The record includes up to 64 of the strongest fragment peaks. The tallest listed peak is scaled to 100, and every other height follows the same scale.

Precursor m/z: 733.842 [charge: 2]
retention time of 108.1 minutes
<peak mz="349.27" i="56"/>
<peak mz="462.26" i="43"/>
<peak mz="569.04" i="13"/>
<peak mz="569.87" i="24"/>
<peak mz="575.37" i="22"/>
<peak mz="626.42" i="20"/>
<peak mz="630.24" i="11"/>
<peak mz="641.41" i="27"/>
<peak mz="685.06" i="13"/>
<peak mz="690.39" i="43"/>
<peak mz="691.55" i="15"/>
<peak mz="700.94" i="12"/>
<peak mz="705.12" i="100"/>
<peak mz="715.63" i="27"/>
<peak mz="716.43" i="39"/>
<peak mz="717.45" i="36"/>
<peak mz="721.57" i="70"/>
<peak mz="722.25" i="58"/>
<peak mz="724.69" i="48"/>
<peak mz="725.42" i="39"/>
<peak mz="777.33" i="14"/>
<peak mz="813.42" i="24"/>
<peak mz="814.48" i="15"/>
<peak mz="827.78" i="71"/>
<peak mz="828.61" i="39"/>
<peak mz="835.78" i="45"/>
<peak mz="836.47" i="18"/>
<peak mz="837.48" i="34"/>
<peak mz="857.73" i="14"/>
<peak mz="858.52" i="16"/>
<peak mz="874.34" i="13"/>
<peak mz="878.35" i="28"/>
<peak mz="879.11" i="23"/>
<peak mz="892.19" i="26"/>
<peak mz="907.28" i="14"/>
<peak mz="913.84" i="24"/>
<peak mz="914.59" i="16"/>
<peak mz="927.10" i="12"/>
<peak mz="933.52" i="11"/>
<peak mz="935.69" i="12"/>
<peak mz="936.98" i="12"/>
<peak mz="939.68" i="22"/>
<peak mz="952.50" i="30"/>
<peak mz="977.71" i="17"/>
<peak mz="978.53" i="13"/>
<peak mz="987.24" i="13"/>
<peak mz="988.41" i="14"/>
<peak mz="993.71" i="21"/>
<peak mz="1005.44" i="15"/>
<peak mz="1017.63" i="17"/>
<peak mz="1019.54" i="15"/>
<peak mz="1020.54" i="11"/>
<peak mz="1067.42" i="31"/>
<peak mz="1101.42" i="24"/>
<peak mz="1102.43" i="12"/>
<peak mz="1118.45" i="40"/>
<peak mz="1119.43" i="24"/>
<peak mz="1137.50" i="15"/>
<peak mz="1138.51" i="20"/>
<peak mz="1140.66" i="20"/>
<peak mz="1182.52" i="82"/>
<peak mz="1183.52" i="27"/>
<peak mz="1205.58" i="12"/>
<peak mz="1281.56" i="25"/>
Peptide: ANVDDDFDLLSSR, 0.99
Mods: none; Molecular formula: C61H95N17O25; Bonds covered: 10 of 12; Order not shown by the fragments: A1-N2, S12-R13
Marked peaks:
  1182.52 y10
  349.27 y3
  724.69 precursor-H2O 2+
  462.26 y4
  690.39 y6
  1118.45 b10
  837.48 y7
  1067.42 y9
  952.50 y8
  641.41 y11 2+
  1183.52 y10 isotope
  892.19 b8
  1281.56 y11
  1119.43 b10 isotope
  1101.42 b10-NH3
  575.37 y5
  691.55 y6 isotope
  1005.44 b9
  988.41 b9-NH3
  777.33 b7
  874.34 b8-H2O
  1102.43 b10-NH3 isotope
  1205.58 b11
  630.24 b6

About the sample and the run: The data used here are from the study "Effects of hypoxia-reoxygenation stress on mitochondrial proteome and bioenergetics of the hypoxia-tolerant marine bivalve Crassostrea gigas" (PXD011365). The material is from Magallana gigas. The sample: material: gill mitochondria; extract: phosphoprotein-enriched mitochondrial proteins. For digestion, trypsin was used. Fragmentation used: CID. Fragment masses are of low resolution, good to about 0.5 m/z.